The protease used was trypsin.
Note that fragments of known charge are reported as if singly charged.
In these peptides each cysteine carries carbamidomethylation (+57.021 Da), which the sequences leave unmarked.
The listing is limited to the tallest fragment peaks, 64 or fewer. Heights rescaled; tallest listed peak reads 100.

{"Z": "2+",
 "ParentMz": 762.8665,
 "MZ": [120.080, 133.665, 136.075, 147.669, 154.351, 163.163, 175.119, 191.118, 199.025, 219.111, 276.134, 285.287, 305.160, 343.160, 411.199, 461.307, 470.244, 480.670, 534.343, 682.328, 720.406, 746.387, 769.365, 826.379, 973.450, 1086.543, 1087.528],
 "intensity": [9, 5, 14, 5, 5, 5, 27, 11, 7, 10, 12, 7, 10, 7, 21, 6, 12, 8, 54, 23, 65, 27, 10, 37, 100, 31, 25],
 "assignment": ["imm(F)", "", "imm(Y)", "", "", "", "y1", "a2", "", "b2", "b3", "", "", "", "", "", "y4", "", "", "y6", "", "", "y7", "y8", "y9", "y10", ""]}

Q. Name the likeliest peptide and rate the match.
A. AFGYIFGSPDTGHR (prob. 0.99)

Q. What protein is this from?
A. Protein disabled isoform X1 (LOC118265831, A0A9R0DPL0, Spodoptera frugiperda), residues 118 to 131 (shared; other genes: 2).

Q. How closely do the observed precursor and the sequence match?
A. Theory gives m/z 762.8651; the error is then +1.8 ppm.

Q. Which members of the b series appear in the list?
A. b2 and b3.

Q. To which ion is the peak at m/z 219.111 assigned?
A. Peak at m/z 219.111, assigned b2: the first 2 residues (AF), charge 1+.